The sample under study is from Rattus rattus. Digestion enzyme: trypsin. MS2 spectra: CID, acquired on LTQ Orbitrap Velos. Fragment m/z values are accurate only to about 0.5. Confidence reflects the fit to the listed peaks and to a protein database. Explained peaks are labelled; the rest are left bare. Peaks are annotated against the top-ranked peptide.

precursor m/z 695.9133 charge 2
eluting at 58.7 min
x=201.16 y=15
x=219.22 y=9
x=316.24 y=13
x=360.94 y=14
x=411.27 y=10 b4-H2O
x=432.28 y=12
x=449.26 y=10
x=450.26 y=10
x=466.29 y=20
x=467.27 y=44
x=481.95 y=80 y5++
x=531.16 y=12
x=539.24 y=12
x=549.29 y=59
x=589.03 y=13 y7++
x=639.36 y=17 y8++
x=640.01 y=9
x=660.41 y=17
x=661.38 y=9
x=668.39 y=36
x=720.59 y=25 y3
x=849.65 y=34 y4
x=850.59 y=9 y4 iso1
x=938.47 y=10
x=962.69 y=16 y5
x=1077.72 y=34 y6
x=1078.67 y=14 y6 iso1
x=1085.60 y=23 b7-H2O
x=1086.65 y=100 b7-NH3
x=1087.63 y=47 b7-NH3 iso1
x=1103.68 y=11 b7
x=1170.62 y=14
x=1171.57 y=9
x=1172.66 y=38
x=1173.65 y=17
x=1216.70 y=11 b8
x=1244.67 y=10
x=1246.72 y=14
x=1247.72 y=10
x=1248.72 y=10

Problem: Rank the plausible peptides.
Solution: (ac)-ATVDLEK(itraq8)LR - 0.99